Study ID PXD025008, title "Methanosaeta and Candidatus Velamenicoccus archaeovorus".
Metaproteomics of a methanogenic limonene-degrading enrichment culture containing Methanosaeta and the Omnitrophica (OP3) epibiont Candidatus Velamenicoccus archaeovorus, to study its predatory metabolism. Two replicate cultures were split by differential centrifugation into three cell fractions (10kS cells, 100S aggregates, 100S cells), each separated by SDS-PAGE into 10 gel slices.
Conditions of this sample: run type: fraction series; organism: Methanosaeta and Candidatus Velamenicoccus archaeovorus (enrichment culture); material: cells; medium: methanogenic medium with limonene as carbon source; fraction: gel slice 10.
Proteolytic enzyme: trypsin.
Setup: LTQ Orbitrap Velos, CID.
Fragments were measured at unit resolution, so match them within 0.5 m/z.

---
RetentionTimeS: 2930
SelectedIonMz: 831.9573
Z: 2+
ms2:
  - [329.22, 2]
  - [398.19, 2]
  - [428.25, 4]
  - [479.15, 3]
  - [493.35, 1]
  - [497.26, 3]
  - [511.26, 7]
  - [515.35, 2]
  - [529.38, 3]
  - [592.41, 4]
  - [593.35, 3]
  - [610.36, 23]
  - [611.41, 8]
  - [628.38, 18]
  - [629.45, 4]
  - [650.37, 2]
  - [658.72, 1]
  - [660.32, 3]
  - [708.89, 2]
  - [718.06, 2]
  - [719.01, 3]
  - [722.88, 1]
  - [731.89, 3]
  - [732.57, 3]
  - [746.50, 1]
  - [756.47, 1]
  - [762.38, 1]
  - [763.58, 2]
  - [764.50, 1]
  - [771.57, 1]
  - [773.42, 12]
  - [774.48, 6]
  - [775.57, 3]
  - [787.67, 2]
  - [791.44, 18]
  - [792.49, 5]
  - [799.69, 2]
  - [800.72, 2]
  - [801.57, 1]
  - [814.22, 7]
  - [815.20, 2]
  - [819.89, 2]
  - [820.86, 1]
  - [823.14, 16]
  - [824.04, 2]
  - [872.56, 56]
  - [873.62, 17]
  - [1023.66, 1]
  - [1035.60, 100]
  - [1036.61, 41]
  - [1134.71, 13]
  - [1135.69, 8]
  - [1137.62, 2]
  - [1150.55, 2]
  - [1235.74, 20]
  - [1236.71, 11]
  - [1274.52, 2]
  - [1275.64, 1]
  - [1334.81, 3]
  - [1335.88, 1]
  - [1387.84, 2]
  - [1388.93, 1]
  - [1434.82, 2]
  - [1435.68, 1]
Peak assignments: y6 (660.32); y8 (872.56); y9 (1035.60); y10 (1134.71); y11 (1235.74); y12 (1334.81); y13^2 (731.89); b4 (428.25); b5 (529.38); b6 (628.38); b7 (791.44); b13 (1387.84); b5-18 (511.26); b6-18 (610.36); b7-18 (773.42); a7 (763.58); p-18^2 (823.14); b6 13C (629.45); b7 13C (792.49); y8 13C (873.62); y9 13C (1036.61); y10 13C (1135.69); y11 13C (1236.71); y12 13C (1335.88); b13 13C (1388.93)
Plausible peptides: {"ISQVTVYPDSALITR": 0.99}
Modified residues: none
Elemental formula: C74H123N19O24
Calculated monoisotopic mass: 1661.8988 Da
Mass error: +0.7 ppm
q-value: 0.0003
Measured neutral mass: 1661.900 Da